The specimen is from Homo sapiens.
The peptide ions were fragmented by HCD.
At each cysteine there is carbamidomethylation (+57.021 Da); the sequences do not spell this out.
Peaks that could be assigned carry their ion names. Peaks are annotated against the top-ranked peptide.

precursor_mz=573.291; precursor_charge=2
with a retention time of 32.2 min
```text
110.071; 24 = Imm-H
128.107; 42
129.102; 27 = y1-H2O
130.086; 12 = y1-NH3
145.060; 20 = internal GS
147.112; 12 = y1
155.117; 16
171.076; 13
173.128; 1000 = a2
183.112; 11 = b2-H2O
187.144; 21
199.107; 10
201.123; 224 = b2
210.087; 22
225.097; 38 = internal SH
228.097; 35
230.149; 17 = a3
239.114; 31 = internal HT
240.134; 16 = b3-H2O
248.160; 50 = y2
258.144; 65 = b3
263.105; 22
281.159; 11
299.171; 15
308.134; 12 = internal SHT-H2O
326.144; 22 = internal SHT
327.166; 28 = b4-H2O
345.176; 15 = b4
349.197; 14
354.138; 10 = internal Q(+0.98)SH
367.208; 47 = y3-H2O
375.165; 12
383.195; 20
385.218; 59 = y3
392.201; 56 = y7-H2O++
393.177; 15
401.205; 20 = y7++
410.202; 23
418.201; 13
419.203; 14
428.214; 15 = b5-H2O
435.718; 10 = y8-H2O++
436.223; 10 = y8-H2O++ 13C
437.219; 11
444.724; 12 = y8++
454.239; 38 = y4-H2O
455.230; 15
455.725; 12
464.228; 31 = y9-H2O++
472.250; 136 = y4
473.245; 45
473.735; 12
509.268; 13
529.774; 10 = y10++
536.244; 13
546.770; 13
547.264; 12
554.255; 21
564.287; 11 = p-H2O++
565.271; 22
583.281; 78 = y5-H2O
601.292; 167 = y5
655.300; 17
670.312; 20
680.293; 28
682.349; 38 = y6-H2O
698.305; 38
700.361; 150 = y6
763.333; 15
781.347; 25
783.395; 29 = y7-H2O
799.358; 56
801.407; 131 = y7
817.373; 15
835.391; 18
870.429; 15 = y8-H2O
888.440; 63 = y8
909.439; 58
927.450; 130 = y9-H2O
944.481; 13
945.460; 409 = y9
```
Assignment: SLGSTVQ(+0.98)SHTK
Probability correct: 0.99
Matched intensity: 80%; Source protein: Guanylate-binding protein 1 (GBP1, P32455); Residues: 66-76